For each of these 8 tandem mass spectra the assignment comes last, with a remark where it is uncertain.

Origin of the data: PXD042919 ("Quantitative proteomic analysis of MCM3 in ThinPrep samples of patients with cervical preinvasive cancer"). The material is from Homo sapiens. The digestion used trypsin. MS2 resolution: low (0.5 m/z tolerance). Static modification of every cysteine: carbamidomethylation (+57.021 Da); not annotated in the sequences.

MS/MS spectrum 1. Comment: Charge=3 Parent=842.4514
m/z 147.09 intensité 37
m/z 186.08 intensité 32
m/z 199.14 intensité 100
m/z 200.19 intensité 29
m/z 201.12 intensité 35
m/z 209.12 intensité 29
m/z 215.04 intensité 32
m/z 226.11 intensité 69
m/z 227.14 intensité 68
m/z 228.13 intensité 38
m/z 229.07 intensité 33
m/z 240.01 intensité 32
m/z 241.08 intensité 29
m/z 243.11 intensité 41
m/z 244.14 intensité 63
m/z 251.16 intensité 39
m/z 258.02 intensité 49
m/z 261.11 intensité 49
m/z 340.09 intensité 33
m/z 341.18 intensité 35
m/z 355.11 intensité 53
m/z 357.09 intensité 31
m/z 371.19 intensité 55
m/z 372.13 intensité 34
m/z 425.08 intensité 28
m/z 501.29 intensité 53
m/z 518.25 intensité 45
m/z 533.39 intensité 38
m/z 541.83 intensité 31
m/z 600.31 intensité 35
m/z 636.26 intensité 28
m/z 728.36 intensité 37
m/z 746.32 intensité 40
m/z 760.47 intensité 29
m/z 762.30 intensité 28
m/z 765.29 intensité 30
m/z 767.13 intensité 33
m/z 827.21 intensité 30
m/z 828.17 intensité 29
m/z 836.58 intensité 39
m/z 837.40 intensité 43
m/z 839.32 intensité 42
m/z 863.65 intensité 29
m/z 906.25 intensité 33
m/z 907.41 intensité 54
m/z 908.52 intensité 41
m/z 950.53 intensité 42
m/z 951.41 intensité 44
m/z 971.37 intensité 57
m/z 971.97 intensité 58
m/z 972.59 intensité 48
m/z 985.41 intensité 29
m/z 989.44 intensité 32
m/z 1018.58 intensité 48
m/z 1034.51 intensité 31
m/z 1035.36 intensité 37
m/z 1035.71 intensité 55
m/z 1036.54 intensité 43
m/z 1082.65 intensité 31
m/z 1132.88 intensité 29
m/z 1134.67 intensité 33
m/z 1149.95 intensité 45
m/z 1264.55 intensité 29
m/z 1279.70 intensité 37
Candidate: LLNNKFASFIDKVQFLEQ[Deamidated]QNK
ID confidence: low
Not ruled out: LLNNKFASFIDKVQFLEQQ[Deamidated]NK [very low]
Localization is not certain.
Interpreted peaks (top candidate): 147.09 = y_1, 199.14 = a_2, 209.12 = b_2-H2O, 243.11 = y_2-H2O, 261.11 = y_2, 341.18 = b_3, 371.19 = y_3-H2O, 518.25 = y_4, 746.32 = y_12++ or b_13++, 760.47 = y_6, 836.58 = parent-H2O+++, 907.41 = y_7, 971.97 = y_16++, 1132.88 = b_19++, 1134.67 = y_9, 1149.95 = y_19++

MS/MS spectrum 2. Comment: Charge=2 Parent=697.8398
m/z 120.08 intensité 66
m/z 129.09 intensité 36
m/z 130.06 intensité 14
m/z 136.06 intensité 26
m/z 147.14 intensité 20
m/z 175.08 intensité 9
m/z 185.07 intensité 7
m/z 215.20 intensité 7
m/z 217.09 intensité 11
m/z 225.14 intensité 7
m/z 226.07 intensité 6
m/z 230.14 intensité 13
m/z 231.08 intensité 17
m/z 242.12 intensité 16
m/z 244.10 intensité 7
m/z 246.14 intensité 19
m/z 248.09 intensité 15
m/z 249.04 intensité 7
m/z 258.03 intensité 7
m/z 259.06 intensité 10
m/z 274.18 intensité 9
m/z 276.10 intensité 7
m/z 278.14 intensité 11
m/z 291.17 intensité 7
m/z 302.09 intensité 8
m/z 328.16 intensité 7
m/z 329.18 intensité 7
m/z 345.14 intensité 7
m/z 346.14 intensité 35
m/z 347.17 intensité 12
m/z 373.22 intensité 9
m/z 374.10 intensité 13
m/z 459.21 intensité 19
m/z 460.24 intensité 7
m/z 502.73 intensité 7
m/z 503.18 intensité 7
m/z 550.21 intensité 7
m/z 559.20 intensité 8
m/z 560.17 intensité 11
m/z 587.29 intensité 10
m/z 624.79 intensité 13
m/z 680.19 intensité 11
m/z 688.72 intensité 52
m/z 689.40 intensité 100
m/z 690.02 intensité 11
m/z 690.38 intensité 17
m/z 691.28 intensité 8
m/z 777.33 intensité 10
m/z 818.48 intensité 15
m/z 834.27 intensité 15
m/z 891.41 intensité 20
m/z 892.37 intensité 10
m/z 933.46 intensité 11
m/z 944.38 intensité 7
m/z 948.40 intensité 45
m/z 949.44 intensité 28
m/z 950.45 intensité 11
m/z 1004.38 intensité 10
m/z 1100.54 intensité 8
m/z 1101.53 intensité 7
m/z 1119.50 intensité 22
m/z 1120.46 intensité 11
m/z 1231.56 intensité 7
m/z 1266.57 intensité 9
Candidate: QFDADELRAAMK
ID confidence: very high
Modifications: none
Interpreted peaks: 120.08 = immonium F, 129.09 = y_1-H2O, 147.14 = y_1, 248.09 = a_2, 258.03 = b_2-H2O, 259.06 = b_2-NH3, 276.10 = b_2, 278.14 = y_2, 345.14 = y_6++, 373.22 = b_3-H2O, 374.10 = b_3-NH3, 502.73 = y_9++, 560.17 = b_5-NH3, 624.79 = b_11++ or y_11-H2O++, 688.72 = parent-H2O++, 689.40 = y_6, 818.48 = y_7, 933.46 = y_8, 1004.38 = y_9, 1100.54 = b_10-NH3, 1119.50 = y_10, 1120.46 = y_10 iso1, 1231.56 = b_11-NH3, 1266.57 = y_11

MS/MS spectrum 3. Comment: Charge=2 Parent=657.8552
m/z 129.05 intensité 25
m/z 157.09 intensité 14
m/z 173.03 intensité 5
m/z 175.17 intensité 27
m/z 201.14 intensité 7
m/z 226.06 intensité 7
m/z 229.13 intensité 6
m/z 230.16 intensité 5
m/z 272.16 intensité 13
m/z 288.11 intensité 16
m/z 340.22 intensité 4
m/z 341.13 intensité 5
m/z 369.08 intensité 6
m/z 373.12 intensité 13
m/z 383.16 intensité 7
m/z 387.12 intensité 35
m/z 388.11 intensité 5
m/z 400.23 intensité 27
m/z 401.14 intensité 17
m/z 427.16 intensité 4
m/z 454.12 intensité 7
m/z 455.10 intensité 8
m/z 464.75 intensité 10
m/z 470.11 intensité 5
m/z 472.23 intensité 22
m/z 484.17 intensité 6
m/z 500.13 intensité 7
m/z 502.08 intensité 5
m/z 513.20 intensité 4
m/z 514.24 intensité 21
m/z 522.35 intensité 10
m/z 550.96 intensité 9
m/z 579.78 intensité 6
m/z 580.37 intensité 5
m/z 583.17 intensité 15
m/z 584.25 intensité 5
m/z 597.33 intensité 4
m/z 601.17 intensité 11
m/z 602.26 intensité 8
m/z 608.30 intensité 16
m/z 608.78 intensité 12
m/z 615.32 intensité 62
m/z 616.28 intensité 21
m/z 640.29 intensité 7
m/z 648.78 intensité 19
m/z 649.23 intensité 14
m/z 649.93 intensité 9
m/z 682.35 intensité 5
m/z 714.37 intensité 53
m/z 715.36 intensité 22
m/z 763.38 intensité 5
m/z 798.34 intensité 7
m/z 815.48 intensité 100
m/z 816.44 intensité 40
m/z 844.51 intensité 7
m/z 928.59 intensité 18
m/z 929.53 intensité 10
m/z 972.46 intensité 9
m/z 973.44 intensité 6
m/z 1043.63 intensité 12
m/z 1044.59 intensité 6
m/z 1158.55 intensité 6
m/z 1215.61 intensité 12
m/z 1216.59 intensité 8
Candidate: VGDDLTVTNPKR
ID confidence: very high
Modifications: none
Interpreted peaks: 129.05 = a_2, 157.09 = b_2, 175.17 = y_1, 272.16 = b_3, 369.08 = b_4-H2O, 383.16 = y_3-NH3, 387.12 = b_4, 388.11 = b_4 iso1, 400.23 = y_3, 464.75 = y_8++, 472.23 = a_5, 500.13 = b_5, 514.24 = y_4, 522.35 = y_9++, 579.78 = y_10++, 583.17 = b_6-H2O, 597.33 = y_5-H2O, 601.17 = b_6, 608.30 = y_11++, 615.32 = y_5, 616.28 = y_5 iso1, 648.78 = parent-H2O++, 682.35 = b_7-H2O, 714.37 = y_6, 715.36 = y_6 iso1, 798.34 = y_7-NH3, 815.48 = y_7, 816.44 = y_7 iso1, 928.59 = y_8, 929.53 = y_8 iso1, 1043.63 = y_9, 1044.59 = y_9 iso1, 1158.55 = y_10, 1215.61 = y_11, 1216.59 = y_11 iso1

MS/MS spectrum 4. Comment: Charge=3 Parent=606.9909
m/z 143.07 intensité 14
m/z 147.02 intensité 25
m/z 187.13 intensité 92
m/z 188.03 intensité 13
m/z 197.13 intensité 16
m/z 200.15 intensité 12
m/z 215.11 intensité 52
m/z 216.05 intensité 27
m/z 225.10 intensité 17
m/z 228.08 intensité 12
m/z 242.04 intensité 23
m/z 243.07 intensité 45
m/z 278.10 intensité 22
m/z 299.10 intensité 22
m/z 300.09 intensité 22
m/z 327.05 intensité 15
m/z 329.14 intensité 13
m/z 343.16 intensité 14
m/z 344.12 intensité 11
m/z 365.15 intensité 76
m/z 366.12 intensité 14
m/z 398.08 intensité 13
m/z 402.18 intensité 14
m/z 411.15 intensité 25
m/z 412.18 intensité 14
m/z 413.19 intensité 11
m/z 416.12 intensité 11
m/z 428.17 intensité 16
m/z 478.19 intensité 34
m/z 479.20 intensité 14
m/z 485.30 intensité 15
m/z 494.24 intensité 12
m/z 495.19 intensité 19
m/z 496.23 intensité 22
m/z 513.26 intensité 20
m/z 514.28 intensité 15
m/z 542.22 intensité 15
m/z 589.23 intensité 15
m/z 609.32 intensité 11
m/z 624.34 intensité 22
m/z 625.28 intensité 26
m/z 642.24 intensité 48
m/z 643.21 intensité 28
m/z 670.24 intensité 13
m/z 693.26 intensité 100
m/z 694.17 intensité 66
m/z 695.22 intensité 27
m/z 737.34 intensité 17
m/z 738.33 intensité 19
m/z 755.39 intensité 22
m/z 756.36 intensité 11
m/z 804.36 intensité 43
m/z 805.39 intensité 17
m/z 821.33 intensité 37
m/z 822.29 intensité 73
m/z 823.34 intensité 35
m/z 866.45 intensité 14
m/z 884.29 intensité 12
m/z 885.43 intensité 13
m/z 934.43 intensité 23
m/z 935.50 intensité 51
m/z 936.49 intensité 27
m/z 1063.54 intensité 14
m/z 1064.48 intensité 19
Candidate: TLQGLEIELQSQ[Deamidated]LSMK
ID confidence: low
Not ruled out: TLQGLEIELQ[Deamidated]SQLSMK [very low]; TIQGLEIELQ[Deamidated]SQLSMK [very low]
Interpreted peaks (top candidate): 147.02 = y_1, 187.13 = a_2, 215.11 = b_2, 278.10 = y_2, 343.16 = b_3, 365.15 = y_3, 366.12 = y_3 iso1, 478.19 = y_4, 479.20 = y_4 iso1, 495.19 = b_5-H2O, 496.23 = b_5-NH3, 513.26 = b_5, 589.23 = y_10++ or y_5-H2O, 625.28 = b_6-NH3, 642.24 = b_6, 737.34 = b_7-H2O, 738.33 = b_7-NH3, 755.39 = b_7, 756.36 = b_7 iso1, 804.36 = y_7-H2O, 805.39 = y_7-H2O iso1, 822.29 = y_7, 823.34 = y_7 iso1, 935.50 = y_8, 936.49 = y_8 iso1, 1064.48 = y_9

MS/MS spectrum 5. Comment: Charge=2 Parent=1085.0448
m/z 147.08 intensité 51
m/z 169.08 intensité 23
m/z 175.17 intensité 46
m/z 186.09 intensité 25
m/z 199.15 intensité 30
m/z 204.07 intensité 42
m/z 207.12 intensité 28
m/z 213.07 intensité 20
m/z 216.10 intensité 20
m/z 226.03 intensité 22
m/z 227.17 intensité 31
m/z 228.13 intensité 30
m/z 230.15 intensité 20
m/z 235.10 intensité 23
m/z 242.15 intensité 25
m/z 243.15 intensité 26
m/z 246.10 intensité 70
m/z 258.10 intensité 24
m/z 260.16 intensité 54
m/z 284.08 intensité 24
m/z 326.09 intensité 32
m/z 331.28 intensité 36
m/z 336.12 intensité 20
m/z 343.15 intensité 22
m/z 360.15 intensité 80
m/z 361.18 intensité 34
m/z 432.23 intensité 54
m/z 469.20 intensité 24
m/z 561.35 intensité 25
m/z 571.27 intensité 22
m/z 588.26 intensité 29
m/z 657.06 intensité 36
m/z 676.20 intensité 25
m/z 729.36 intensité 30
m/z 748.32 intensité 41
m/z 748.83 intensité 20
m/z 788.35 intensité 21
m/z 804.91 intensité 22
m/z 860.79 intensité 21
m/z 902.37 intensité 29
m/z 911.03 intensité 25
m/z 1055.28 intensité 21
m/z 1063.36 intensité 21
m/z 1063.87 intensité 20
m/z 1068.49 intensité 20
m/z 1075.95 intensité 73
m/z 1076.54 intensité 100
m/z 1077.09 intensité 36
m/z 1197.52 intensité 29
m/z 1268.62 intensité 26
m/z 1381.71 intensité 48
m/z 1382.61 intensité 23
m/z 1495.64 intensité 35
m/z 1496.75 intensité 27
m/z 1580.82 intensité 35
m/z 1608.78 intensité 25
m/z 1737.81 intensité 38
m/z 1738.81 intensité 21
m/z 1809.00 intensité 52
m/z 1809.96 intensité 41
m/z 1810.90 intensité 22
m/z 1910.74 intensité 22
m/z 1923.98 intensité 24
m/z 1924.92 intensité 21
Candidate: unidentified

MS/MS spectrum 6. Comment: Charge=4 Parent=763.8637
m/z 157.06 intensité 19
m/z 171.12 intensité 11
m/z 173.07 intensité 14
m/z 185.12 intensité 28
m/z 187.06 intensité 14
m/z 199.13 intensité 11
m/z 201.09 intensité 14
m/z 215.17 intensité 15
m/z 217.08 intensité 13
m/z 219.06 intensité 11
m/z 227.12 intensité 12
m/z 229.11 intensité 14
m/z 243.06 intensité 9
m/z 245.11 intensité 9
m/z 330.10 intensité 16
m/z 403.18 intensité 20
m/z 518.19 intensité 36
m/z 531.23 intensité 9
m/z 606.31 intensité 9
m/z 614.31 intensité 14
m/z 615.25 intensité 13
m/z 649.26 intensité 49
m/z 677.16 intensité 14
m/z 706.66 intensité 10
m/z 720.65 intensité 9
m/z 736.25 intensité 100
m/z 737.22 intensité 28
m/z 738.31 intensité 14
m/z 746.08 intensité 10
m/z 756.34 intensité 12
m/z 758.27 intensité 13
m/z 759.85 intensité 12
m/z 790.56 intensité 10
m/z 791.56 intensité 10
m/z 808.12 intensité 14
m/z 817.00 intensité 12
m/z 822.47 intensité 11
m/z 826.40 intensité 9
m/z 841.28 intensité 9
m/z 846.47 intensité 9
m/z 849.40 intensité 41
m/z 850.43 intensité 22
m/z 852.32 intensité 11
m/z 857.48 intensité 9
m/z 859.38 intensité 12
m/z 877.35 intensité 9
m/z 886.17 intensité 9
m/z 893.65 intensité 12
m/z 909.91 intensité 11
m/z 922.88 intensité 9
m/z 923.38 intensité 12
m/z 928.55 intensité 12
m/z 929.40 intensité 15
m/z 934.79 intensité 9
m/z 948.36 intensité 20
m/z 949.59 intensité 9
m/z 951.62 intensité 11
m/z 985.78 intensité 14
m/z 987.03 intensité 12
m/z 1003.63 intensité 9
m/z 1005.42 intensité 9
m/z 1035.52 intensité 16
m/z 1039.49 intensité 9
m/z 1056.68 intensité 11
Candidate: ALYDAE[Methyl]LSQMQTHISDTSVVLSMDNNR
ID confidence: low
Not ruled out: ALYD[Methyl]AELSQMQTHISDTSVVLSMDNNR [low]
Localization is not certain.
Interpreted peaks (top candidate): 157.06 = a_2 or y_1-H2O, 185.12 = b_2, 330.10 = b_3-H2O, 403.18 = y_3, 518.19 = y_4, 649.26 = y_5, 736.25 = y_6, 737.22 = y_6 iso1, 849.40 = y_7, 850.43 = y_7 iso1, 859.38 = b_8-H2O, 877.35 = b_8, 909.91 = b_16++, 948.36 = y_8, 1003.63 = b_18++, 1005.42 = b_9

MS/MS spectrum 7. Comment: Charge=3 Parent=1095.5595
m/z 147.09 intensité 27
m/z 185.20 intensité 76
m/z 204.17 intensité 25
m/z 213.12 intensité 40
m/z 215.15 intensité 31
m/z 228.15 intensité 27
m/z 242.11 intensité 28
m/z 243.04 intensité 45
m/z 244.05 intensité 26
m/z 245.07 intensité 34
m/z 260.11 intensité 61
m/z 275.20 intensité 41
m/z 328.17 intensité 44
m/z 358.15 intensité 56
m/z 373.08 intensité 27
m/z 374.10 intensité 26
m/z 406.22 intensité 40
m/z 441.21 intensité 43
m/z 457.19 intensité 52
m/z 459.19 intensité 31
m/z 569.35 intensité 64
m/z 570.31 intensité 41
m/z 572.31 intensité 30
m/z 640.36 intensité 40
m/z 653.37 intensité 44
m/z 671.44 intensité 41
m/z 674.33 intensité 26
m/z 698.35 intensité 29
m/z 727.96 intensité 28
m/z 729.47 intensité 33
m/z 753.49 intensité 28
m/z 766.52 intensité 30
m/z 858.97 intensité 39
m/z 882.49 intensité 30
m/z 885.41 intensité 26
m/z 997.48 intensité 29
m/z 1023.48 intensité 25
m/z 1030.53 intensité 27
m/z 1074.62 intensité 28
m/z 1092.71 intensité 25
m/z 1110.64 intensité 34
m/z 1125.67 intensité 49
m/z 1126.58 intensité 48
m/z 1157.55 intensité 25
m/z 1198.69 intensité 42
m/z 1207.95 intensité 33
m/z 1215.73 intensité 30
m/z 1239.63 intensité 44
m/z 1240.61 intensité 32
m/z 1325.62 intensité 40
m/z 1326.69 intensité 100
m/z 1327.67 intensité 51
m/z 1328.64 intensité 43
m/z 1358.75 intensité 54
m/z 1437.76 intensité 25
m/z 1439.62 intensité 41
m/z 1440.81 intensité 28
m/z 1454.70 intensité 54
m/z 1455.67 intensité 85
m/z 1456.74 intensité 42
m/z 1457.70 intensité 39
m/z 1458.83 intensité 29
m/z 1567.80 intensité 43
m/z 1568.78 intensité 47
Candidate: VLDELTLSKTDLEMQIESLNEELAYMKK at M+1
ID confidence: moderate
Not ruled out: VLDELTLSKTDLEMQIESLN[Deamidated]EELAYMKK [very low]
Either deamidation, or the instrument picked a heavier isotope.
Interpreted peaks (top candidate): 147.09 = y_1, 185.20 = a_2, 213.12 = b_2, 275.20 = y_2, 328.17 = b_3, 406.22 = y_3, 457.19 = b_4, 569.35 = y_4, 640.36 = y_5, 653.37 = b_6-H2O, 671.44 = b_6, 727.96 = y_12++, 729.47 = b_13++, 753.49 = y_6, 858.97 = b_15++, 882.49 = y_7, 1023.48 = b_18++, 1092.71 = y_18++, 1125.67 = y_9, 1215.73 = b_11, 1325.62 = y_11, 1437.76 = y_12-NH3, 1439.62 = b_25++, 1454.70 = y_12, 1567.80 = y_13

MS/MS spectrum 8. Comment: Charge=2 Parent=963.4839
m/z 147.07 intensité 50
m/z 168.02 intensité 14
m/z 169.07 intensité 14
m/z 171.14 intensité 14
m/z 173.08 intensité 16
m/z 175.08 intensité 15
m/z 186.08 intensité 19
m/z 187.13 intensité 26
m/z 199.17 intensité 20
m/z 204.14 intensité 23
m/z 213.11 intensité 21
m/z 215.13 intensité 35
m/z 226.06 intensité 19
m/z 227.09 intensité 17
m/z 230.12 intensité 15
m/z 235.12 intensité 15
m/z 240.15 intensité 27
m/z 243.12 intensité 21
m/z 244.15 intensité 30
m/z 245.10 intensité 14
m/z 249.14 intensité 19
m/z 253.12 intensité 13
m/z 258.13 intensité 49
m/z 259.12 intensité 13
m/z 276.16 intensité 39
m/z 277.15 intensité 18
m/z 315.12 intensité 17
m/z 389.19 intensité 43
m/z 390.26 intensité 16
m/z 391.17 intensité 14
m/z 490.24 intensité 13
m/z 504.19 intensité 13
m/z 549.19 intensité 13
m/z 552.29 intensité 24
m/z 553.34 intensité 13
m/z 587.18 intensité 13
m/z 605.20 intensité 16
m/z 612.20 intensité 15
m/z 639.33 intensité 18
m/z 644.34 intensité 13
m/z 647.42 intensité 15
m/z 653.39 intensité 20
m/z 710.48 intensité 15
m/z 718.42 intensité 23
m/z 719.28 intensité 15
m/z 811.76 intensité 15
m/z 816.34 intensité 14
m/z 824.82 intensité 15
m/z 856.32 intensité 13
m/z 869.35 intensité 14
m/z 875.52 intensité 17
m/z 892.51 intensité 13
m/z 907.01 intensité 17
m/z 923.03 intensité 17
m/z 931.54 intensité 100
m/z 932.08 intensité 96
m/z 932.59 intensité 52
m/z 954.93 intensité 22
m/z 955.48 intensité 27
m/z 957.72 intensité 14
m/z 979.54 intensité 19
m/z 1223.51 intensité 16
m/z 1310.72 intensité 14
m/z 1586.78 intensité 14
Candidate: ITM[Oxidation]QN[Deamidated]LNDRLASYLEK
ID confidence: moderate
Not ruled out: ITM[Oxidation]Q[Deamidated]NLNDRLASYLEK [very low]
Localization is not certain.
Interpreted peaks (top candidate): 147.07 = y_1, 187.13 = a_2, 215.13 = b_2, 258.13 = y_2-H2O, 276.16 = y_2, 389.19 = y_3, 390.26 = y_3 iso1, 490.24 = b_4, 552.29 = y_4, 587.18 = b_5-H2O, 605.20 = b_5, 639.33 = y_5, 644.34 = b_11++, 710.48 = y_6, 718.42 = b_6, 856.32 = y_14++, 907.01 = y_15++, 979.54 = y_8